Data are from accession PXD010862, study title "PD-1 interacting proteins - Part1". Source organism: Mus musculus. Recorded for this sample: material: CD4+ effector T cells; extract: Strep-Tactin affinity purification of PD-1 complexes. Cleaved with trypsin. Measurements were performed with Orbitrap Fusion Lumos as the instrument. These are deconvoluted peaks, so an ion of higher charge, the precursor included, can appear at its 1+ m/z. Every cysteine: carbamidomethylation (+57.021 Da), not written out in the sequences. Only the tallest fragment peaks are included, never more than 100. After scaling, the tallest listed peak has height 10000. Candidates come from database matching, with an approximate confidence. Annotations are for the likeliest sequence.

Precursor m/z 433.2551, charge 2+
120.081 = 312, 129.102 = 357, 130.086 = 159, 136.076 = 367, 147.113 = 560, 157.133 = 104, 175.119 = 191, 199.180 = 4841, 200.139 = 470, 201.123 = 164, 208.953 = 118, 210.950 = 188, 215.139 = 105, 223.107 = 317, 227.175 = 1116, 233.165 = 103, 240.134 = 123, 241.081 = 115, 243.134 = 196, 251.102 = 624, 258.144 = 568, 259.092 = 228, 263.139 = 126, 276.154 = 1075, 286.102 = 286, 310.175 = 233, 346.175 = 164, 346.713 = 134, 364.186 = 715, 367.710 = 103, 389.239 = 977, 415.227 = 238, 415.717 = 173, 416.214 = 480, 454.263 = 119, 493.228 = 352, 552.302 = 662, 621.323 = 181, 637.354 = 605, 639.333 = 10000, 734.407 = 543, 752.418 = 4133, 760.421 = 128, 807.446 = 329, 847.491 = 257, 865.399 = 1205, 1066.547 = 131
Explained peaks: 147.113 = y1; 276.154 = y2; 389.239 = y3; 552.302 = y4; 639.333 = y5; 752.418 = y6; 227.175 = b2; 129.102 = y1-H2O; 130.086 = y1-NH3; 258.144 = y2-H2O; 621.323 = y5-H2O; 734.407 = y6-H2O; 367.710 = y6-H2O(2+); 199.180 = a2; 201.123 = int(LS); 215.139 = int(LE-CO); 223.107 = int(SY-CO); 243.134 = int(LE); 251.102 = int(SY); 346.175 = int(LSY-H2O); 364.186 = int(LSY); 493.228 = int(SYLE); 136.076 = Imm-Y
First choice: LLSYLEK (prob. 0.65); alternatively LISYLEK (prob. 0.15); alternatively ILSYLEK (prob. 0.15)
Leucine and isoleucine cannot be told apart here.